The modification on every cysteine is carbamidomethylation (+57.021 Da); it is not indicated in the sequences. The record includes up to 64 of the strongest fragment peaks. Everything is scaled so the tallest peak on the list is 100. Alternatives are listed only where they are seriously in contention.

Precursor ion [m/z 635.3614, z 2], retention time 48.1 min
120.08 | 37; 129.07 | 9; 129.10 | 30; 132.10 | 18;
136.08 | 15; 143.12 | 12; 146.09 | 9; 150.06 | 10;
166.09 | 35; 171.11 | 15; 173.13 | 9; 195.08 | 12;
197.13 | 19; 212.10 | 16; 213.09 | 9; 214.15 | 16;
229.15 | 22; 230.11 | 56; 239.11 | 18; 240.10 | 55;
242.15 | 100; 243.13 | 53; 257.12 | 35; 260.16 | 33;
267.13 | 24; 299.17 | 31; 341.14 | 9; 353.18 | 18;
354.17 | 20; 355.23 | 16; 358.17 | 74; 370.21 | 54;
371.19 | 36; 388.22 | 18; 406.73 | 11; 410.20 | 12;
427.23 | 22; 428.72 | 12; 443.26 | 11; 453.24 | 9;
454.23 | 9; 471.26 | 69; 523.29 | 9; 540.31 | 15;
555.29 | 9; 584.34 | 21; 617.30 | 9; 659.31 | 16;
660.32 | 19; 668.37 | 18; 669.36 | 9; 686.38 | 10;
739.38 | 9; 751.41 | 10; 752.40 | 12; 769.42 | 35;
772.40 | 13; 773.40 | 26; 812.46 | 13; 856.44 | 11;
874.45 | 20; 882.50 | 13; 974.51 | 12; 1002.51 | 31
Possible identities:
- TQQIIQGIQQL: 0.99
PTMs: none | Chemical formula: C55H96N16O18 | Error: -0.5 ppm | Share of listed intensity explained: 52% | Backbone bonds with an ion: 8 of 10 | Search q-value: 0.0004 | Protein: Polyribonucleotide nucleotidyltransferase 1, mitochondrial (PNPT1, Q8TCS8) | Residues: 252-262 | Measured neutral mass: 1268.708 Da
Ions assigned: 132.10 (y1+); 260.16 (y2+); 388.22 (y3+); 686.38 (y6+); 230.11 (b2+); 358.17 (b3+); 471.26 (b4+); 584.34 (b5+); 769.42 (b7+); 882.50 (b8+); 242.15 (y2-H2O+); 243.13 (y2-NH3+); 370.21 (y3-H2O+); 371.19 (y3-NH3+); 669.36 (y6-NH3+); 212.10 (b2-H2O+); 213.09 (b2-NH3+); 341.14 (b3-NH3+); 453.24 (b4-H2O+); 454.23 (b4-NH3+); 751.41 (b7-H2O+); 752.40 (b7-NH3+); 443.26 (a4+); 299.17 (internal-IQG); 355.23 (internal-QII); 427.23 (internal-QGIQ)

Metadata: Sampled organism(s): Homo sapiens. Recorded for this sample: strain: HEK 293T; extract: chymotrypsin digest. Digest: chymotrypsin. Fragment spectra were generated by HCD and measured on Q Exactive.